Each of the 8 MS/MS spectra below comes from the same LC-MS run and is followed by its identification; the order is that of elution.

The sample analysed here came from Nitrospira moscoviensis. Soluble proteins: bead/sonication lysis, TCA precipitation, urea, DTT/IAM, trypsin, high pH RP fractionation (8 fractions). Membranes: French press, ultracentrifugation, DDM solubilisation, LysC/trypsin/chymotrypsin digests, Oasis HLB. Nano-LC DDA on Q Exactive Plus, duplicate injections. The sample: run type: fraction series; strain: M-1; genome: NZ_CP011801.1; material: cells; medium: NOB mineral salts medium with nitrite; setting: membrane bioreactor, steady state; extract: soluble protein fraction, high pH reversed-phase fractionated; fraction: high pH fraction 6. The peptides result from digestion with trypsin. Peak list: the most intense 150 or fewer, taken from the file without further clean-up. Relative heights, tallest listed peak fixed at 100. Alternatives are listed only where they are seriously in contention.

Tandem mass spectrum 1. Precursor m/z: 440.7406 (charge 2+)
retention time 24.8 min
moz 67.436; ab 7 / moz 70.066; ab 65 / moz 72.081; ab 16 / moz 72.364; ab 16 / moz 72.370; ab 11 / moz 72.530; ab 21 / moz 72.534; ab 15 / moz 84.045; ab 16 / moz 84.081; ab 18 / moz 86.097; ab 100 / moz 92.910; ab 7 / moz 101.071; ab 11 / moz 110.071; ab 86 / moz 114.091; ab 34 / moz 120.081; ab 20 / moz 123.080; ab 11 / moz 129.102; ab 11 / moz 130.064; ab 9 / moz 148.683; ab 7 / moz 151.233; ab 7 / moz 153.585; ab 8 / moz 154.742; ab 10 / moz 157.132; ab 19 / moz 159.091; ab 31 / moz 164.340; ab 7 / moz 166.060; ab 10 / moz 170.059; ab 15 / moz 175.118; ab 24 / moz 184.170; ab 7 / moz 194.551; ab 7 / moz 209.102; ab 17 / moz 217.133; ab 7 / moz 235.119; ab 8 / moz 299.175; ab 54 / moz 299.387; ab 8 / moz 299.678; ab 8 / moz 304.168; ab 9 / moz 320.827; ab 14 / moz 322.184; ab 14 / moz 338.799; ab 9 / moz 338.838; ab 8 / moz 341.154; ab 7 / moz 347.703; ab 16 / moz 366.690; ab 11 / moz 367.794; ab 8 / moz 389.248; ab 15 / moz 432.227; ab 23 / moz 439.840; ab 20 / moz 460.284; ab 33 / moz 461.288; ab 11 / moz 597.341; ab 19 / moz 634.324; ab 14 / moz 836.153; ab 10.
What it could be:
1. WPHAITR, 95%
Formula: C41H61N13O9; Mass error: -5.5 ppm
Fragment ions: imm. P at 70.066, imm. L/I at 86.097, imm. H at 110.071, imm. W at 159.091, y1 at 175.118, HA internal at 209.102, PH internal at 235.119, y5²⁺ at 299.175, y5²⁺ iso1 at 299.678, HAI internal at 322.184, y6²⁺ at 347.703, y3 at 389.248, parent-NH3²⁺ at 432.227, y4 at 460.284, y4 iso1 at 461.288, y5 at 597.341

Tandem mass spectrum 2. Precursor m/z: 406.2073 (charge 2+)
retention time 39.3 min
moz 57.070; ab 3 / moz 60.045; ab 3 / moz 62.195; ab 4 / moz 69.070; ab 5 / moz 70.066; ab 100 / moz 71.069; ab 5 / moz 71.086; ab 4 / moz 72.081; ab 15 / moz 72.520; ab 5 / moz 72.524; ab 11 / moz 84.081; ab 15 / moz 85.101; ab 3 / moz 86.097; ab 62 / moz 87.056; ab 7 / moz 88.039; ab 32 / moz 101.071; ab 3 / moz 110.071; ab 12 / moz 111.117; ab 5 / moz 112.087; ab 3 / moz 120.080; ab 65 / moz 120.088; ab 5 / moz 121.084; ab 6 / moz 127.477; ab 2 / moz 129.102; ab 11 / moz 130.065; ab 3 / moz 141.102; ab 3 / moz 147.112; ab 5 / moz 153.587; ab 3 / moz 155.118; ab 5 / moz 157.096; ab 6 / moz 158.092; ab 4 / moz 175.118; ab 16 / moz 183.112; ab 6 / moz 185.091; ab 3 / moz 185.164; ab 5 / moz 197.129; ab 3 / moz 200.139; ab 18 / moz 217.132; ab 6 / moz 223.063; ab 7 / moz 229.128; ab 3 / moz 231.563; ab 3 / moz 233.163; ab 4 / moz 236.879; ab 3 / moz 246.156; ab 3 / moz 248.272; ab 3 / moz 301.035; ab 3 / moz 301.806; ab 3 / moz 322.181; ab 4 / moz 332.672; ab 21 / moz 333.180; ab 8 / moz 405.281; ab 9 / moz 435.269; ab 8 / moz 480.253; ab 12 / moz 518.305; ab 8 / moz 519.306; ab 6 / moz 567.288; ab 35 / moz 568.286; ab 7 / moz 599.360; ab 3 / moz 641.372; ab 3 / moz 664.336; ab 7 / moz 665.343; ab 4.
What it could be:
1. FPSFSAR, 98%
Formula: C38H54N10O10; Mass error: -2.9 ppm; Protein's organism: Nitrospira moscoviensis
Fragment ions: imm. S at 60.045, imm. P at 70.066, imm. P iso1 at 71.069, imm. R-NH3 at 112.087, imm. F at 120.080, imm. F iso1 at 121.084, PS-CO internal at 157.096, y1-NH3 at 158.092, y1 at 175.118, PS internal at 185.091, a2 at 217.132, y2-NH3 at 229.128, y2 at 246.156, y6²⁺ at 332.672, y3 at 333.180, y4 at 480.253, y5 at 567.288, y5 iso1 at 568.286, y6 at 664.336, y6 iso1 at 665.343

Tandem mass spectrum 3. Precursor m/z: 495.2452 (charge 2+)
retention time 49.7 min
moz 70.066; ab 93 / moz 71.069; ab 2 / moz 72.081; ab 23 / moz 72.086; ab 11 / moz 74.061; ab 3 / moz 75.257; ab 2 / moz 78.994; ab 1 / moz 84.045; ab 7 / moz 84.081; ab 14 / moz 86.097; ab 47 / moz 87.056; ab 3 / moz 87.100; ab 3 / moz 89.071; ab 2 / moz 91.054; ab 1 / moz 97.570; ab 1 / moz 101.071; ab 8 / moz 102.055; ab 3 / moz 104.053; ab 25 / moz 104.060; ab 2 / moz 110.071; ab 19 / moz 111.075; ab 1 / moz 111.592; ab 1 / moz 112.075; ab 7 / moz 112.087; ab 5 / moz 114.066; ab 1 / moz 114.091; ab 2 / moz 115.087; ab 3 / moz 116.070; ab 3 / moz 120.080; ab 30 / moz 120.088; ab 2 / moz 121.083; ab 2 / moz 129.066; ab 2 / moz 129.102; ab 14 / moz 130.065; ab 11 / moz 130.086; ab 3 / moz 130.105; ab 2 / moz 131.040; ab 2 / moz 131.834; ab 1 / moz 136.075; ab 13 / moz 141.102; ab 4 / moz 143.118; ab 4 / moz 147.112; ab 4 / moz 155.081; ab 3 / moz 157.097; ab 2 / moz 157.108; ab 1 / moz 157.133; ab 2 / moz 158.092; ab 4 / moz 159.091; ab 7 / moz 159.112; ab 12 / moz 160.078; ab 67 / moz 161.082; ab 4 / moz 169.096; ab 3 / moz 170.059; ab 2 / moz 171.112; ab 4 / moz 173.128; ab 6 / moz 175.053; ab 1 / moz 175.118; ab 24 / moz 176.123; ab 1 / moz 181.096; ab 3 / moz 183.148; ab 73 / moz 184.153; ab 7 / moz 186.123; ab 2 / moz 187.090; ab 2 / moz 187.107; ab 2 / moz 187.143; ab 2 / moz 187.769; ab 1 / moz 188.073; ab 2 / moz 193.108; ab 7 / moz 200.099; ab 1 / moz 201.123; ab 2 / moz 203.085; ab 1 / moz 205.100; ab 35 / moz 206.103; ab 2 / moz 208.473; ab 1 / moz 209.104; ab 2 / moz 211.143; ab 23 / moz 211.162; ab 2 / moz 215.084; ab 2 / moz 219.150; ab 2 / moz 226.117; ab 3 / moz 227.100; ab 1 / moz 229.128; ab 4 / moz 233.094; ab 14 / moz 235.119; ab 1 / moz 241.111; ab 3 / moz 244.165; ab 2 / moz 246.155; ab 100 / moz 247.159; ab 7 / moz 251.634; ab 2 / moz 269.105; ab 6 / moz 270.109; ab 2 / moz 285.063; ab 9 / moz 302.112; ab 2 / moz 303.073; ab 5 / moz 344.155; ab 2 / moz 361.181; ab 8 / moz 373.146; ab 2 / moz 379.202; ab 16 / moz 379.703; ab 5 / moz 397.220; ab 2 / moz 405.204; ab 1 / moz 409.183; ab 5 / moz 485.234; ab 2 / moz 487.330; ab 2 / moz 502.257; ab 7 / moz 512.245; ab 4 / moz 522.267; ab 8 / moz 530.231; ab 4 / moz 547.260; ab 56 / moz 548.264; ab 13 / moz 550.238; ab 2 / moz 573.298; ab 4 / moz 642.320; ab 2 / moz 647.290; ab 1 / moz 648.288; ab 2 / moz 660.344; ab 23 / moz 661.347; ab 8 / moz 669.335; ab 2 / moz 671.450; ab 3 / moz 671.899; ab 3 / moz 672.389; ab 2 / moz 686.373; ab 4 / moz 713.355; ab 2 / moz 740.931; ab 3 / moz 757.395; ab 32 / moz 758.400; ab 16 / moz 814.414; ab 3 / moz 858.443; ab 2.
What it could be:
1. MTPIWDAR, 99%
Formula: C44H68N12O12S; Mass error: -4.2 ppm; Protein's organism: Nitrospira moscoviensis
Fragment ions: imm. P at 70.066, imm. P iso1 at 71.069, imm. T at 74.061, imm. L/I at 86.097, imm. L/I iso1 at 87.100, imm. M at 104.053, imm. R-NH3 at 112.087, y1-H2O at 157.108, y1-NH3 at 158.092, imm. W at 159.091, y1 at 175.118, y1 iso1 at 176.123, PI-CO internal at 183.148, PI-CO internal iso1 at 184.153, a2 at 205.100, a2 iso1 at 206.103, PI internal at 211.143, b2-H2O at 215.084, y2-NH3 at 229.128, b2 at 233.094, y2 at 246.155, y2 iso1 at 247.159, WD internal at 302.112, y3-NH3 at 344.155, y3 at 361.181, WDA internal at 373.146, y6²⁺ at 379.202, y6²⁺ iso1 at 379.703, PIW internal at 397.220, PIWD internal at 512.245, y4-NH3 at 530.231, y4 at 547.260, y4 iso1 at 548.264, y5 at 660.344, y5 iso1 at 661.347, y6 at 757.395, y6 iso1 at 758.400, y7 at 858.443

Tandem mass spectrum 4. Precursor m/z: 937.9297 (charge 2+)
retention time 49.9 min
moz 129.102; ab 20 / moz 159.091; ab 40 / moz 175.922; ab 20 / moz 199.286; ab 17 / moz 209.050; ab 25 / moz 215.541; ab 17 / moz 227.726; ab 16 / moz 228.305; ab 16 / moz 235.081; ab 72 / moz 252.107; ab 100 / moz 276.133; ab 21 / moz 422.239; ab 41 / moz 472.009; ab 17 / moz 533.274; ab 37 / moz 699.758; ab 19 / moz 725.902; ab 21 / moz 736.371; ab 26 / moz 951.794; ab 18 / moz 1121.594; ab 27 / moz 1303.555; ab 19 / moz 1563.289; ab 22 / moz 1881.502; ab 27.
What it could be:
1. NHGNMAEAGSVAWQFQK, 90%
Formula: C81H119N25O25S; Mass error: -4.3 ppm; Protein's organism: Nitrospira moscoviensis
Fragment ions: y1-H2O at 129.102, imm. W at 159.091, b2-NH3 at 235.081, b2 at 252.107, QF internal at 276.133, y3 at 422.239, y4-NH3 at 533.274, y5 at 736.371, y10 at 1121.594

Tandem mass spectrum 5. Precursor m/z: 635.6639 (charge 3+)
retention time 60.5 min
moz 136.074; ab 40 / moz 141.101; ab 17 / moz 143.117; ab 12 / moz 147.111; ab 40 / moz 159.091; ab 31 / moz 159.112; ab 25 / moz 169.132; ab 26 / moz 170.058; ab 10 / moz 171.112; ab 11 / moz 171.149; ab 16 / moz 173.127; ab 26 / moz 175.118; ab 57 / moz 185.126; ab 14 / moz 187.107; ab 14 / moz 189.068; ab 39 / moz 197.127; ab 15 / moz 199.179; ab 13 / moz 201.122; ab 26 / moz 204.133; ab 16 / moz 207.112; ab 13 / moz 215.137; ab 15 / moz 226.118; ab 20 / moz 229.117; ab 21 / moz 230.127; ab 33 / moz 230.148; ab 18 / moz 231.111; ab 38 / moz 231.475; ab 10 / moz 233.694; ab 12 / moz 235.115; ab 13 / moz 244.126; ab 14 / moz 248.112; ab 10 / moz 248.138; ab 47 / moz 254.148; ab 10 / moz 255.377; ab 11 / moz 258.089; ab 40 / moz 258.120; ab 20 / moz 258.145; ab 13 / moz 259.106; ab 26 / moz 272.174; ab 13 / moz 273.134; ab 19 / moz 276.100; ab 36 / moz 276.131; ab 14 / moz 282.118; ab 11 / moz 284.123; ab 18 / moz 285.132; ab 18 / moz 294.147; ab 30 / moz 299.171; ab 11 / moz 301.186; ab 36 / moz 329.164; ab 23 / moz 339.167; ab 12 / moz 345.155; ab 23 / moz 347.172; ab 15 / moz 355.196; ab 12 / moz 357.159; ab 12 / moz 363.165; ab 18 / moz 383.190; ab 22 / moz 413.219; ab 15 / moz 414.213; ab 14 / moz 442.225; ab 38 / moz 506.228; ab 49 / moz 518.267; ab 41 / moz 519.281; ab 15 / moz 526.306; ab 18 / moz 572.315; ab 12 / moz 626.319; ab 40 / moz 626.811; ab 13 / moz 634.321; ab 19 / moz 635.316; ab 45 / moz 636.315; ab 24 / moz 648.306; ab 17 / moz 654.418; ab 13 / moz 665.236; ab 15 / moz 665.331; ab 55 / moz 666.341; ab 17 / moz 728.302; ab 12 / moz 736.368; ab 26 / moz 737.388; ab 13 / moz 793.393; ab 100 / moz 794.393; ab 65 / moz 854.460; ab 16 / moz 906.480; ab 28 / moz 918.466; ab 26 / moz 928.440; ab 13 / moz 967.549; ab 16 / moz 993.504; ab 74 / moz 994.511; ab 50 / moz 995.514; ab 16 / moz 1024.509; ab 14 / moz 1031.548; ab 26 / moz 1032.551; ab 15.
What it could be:
1. MGSVVEATVLANVKPDM[+15.9949]K, 90%
Formula: C81H141N21O27S2; Mass error: -2.5 ppm; Protein's organism: Nitrospira moscoviensis
Fragment ions: y1 at 147.111, b2 at 189.068, y2-CH4SO at 230.148, b3-H2O at 258.089, b3 at 276.100, y2 at 294.147, b4-H2O at 357.159, y4-CH4SO at 442.225, y4 at 506.228, y8 at 918.466, y9-CH4SO at 967.549, y9 at 1031.548, y9 iso1 at 1032.551
Probably mixed in: QFSIGAFGTAGGR/2 at m/z 634.82, with y1 at 175.118, b2 at 276.131, b3 at 363.165, y6 at 518.267, y7 at 665.331, y8 at 736.368, y9 at 793.393, y10 at 906.480, y11 at 993.504

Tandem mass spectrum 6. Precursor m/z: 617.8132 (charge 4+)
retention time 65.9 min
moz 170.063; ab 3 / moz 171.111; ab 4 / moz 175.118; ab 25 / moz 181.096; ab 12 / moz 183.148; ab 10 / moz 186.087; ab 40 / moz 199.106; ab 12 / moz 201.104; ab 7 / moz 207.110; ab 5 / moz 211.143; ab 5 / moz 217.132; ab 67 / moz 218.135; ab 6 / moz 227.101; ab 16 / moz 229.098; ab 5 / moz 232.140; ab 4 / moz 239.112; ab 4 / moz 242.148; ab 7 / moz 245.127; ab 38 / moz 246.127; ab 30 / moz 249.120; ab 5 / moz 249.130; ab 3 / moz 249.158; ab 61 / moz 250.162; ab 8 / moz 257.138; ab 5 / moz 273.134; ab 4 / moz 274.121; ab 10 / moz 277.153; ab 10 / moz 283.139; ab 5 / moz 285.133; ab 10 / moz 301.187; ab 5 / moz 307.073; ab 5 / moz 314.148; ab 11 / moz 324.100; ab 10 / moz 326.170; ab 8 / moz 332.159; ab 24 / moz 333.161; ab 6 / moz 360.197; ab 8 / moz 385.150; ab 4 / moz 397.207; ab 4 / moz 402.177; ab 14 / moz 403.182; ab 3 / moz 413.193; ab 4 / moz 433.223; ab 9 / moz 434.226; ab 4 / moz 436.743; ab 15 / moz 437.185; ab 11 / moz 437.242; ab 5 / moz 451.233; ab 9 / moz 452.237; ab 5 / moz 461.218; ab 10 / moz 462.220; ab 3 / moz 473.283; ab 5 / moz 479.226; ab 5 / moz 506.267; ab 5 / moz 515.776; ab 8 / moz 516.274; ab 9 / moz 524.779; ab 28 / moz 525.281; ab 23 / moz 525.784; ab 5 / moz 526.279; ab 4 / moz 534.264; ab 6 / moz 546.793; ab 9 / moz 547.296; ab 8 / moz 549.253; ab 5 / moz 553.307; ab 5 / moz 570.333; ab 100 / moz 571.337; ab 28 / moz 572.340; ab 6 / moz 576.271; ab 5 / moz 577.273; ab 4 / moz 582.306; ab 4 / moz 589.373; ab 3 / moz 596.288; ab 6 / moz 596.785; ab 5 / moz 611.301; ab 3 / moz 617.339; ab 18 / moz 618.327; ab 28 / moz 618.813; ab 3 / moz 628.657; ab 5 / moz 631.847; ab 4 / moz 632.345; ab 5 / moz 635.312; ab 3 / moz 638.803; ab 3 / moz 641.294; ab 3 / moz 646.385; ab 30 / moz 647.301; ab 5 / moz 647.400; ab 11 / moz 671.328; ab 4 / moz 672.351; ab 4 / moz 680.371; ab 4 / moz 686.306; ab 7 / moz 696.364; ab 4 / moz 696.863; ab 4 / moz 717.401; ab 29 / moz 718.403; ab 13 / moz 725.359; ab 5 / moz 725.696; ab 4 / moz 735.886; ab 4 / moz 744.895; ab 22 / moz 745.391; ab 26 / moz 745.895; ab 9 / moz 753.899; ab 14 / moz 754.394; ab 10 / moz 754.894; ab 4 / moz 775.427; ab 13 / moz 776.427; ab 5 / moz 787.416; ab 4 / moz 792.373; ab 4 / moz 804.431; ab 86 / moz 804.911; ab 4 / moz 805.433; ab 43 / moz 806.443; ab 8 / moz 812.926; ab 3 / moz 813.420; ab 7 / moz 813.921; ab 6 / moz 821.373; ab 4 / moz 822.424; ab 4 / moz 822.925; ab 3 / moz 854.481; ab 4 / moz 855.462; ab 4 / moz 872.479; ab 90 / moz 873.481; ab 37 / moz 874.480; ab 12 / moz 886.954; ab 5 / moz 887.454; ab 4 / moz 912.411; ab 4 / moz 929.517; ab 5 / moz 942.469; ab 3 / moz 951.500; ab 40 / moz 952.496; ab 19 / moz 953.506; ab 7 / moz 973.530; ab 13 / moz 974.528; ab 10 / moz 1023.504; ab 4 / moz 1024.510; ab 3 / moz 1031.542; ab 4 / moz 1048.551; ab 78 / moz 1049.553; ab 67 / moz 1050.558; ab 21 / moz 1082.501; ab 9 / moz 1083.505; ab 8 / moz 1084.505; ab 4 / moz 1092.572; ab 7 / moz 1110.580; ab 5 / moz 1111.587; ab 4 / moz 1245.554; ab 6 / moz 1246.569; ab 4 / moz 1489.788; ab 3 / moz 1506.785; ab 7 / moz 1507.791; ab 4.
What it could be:
1. LYC[+57.0215]LQFHPEVAHTPEGSTILR, 99%
Formula: C111H170N30O32S; Mass error: -3.3 ppm; Protein's organism: Nitrospira moscoviensis
Fragment ions: y1 at 175.118, a2 at 249.158, a2 iso1 at 250.162, b2 at 277.153, PEV internal at 326.170, PEVA internal at 397.207, C[+57.0215]LQ internal at 402.177, C[+57.0215]LQ internal iso1 at 403.182, QFH internal at 413.193, y8²⁺ at 436.743, b3 at 437.185, y8²⁺ iso1 at 437.242, PEVAH internal at 534.264, y10-H2O²⁺ at 546.793, y10-H2O²⁺ iso1 at 547.296, y11-H2O²⁺ at 582.306, y12-H2O²⁺ at 631.847, y12-H2O²⁺ iso1 at 632.345, PEVAHT internal at 635.312, y6 at 646.385, y13-H2O²⁺ at 696.364, y13-H2O²⁺ iso1 at 696.863, y14-H2O²⁺ at 744.895, y14-H2O²⁺ iso1 at 745.391, y14-H2O²⁺ iso2 at 745.895, y14²⁺ at 753.899, y14²⁺ iso1 at 754.394, y14²⁺ iso2 at 754.894, y7 at 775.427, y7 iso1 at 776.427, y15-H2O²⁺ at 813.420, y15-H2O²⁺ iso1 at 813.921, y15²⁺ at 822.424, y15²⁺ iso1 at 822.925, y8 at 872.479, y8 iso1 at 873.481, y8 iso2 at 874.480, y16-H2O²⁺ at 886.954, y16-H2O²⁺ iso1 at 887.454, y9 at 973.530, y9 iso1 at 974.528, b19-NH3²⁺ at 1082.501, y10-H2O at 1092.572, y10 at 1110.580, y10 iso1 at 1111.587, y14 at 1506.785, y14 iso1 at 1507.791

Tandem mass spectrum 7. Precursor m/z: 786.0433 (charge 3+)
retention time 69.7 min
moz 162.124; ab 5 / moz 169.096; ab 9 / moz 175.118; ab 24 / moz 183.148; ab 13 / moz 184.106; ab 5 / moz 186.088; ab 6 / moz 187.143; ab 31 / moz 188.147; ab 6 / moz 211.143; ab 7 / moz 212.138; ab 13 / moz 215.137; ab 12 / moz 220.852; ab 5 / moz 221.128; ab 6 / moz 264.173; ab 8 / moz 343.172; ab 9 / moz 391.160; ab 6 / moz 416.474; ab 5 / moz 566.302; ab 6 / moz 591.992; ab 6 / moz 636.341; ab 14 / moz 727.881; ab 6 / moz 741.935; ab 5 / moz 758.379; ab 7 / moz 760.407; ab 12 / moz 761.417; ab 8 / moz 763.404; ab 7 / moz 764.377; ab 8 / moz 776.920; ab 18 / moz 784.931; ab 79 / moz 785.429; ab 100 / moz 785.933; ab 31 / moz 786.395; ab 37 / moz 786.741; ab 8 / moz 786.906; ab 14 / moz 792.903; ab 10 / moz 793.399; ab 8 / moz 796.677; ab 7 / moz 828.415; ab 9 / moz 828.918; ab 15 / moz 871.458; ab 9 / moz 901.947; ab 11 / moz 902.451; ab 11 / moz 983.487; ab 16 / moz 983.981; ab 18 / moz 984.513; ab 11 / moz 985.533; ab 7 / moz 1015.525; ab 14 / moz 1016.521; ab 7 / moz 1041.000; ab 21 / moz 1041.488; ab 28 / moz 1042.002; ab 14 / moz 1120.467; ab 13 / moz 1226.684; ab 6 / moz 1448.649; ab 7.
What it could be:
1. M[+15.9949]KDYFAMVYANRVDVYAQR, 90%
Formula: C105H158N28O30S2; Mass error: -2.5 ppm
Fragment ions: y1 at 175.118, b2-CH4SO at 212.138, b3 at 391.160, y5 at 636.341, y13²⁺ at 792.903, y13²⁺ iso1 at 793.399, y14²⁺ at 828.415, y14²⁺ iso1 at 828.918, y15²⁺ at 901.947, y15²⁺ iso1 at 902.451, y16²⁺ at 983.487, y16²⁺ iso1 at 983.981, y17²⁺ at 1041.000

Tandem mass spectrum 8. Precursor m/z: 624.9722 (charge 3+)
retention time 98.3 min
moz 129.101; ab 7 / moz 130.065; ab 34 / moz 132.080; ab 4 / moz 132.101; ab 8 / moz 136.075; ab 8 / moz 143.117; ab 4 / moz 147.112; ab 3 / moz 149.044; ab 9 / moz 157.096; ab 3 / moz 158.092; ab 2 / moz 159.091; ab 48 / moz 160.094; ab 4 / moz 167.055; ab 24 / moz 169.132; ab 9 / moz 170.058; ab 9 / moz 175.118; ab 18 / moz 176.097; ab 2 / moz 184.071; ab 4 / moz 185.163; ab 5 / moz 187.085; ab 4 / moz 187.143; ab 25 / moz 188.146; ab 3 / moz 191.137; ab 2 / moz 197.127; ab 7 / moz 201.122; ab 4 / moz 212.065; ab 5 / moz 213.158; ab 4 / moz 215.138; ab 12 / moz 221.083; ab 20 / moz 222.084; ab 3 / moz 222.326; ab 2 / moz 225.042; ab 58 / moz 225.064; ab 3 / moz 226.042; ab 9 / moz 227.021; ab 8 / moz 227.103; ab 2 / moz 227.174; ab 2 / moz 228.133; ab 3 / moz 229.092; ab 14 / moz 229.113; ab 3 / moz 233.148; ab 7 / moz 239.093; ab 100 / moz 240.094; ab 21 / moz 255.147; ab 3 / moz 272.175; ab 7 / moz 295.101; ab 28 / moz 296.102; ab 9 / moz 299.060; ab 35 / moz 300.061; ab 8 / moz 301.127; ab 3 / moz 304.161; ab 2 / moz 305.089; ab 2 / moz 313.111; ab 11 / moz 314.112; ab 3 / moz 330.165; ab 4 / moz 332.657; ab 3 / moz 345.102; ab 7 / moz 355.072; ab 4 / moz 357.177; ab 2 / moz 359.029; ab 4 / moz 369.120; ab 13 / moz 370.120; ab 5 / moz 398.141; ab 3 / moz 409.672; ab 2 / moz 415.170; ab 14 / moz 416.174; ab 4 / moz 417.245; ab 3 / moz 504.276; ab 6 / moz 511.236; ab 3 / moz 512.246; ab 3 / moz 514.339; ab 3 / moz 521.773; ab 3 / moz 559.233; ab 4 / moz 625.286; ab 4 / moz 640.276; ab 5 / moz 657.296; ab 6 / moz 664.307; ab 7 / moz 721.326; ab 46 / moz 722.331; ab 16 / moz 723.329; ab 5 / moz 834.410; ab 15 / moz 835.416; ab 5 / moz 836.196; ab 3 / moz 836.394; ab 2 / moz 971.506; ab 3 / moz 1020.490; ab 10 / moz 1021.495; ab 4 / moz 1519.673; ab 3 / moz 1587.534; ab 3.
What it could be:
1. NNWLEPVWLGC[+57.0215]SLER, 99%
Formula: C84H125N23O24S; Mass error: -2.2 ppm; Protein's organism: Nitrospira moscoviensis
Fragment ions: y1-NH3 at 158.092, imm. W at 159.091, imm. W iso1 at 160.094, y1 at 175.118, b2-NH3 at 212.065, b2 at 229.092, y2 at 304.161, GC[+57.0215]S internal at 305.089, SLE internal at 330.165, y5²⁺ at 332.657, b3-NH3 at 398.141, b3 at 415.170, b3 iso1 at 416.174, y3 at 417.245, y4 at 504.276, EPVW internal at 512.246, b5-NH3 at 640.276, b5 at 657.296, y5 at 664.307, y6 at 721.326, y6 iso1 at 722.331, y6 iso2 at 723.329, y7 at 834.410, y7 iso1 at 835.416, b7-NH3 at 836.394, y8 at 1020.490, y8 iso1 at 1021.495